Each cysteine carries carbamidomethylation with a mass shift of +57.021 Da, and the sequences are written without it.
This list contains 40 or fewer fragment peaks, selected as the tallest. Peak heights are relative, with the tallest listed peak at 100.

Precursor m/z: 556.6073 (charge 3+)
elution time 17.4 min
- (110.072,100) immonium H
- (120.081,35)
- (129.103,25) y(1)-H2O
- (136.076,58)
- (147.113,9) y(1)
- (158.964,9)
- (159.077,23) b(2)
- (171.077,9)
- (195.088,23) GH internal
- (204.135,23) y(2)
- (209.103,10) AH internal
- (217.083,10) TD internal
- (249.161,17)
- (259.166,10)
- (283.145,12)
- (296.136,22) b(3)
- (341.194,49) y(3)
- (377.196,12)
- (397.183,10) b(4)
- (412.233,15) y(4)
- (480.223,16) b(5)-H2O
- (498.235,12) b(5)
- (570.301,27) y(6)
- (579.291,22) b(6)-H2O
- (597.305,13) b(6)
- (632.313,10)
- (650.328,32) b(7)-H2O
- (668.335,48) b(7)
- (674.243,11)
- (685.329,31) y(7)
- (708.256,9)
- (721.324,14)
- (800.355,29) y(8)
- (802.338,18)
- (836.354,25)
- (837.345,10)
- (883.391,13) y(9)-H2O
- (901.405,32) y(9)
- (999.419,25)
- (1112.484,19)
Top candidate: TGHTTVAVTDDGTAHGK
Est. probability: 0.99
Modifications: none
Molecular formula: C68H110N22O27
Monoisotopic mass: 1666.7911 Da
Backbone bonds with an ion: 14 of 16
From protein: Inosine-5'-monophosphate dehydrogenase (HMPREF9195_00838, A0AA87TFB7)
Residues: 126-142
Residues whose order the peaks leave open: T1-G2, G12-T13

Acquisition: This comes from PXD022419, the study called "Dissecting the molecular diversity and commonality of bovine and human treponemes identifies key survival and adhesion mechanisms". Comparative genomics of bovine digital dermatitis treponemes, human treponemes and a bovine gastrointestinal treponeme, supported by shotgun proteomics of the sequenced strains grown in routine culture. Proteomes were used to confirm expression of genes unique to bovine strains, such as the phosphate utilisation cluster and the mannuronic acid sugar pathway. Recorded for this sample: organism: Treponema sp. T19; material: cell pellet. Digestion enzyme: trypsin. MS instrument: Q Exactive.